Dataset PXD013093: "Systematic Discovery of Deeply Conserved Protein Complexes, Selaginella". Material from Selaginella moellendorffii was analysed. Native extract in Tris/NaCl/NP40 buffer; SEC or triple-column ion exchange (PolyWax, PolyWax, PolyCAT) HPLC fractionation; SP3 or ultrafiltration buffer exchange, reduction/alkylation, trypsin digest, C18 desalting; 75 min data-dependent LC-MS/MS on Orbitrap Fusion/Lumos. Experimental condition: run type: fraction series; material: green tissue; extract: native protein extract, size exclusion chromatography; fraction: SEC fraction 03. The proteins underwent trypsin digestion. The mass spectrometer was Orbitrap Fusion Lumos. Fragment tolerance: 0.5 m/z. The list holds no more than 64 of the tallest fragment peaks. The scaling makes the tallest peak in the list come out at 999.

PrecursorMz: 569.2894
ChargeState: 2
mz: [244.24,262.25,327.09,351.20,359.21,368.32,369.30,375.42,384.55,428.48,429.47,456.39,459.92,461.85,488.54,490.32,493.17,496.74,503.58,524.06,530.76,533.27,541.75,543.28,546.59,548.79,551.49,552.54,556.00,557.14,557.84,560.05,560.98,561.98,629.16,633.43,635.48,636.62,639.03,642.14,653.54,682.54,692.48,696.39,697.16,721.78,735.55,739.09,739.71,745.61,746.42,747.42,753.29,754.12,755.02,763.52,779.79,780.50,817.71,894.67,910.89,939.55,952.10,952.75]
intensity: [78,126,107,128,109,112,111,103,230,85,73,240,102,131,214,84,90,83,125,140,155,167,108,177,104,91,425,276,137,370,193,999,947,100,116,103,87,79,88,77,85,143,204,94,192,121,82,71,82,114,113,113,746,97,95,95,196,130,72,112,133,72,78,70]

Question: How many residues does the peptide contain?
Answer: Length: 10 residues.

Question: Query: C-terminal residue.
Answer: Arginine (R)

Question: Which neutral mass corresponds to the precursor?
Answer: With 1.00728 as the proton mass, (m/z − 1.00728) × 2 = 1136.564 Da.

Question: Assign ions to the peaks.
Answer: y2 (262.25), y3 (375.42), y4 (488.54), y5 (635.48), y6 (692.48), y7 (779.79), y8 (894.67), b3 (359.21), b7 (763.52), b4-H2O (428.48), b7-H2O (745.61), p-H2O(2+) (560.05)

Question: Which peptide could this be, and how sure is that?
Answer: {"WGDSGFLISR": "99%"}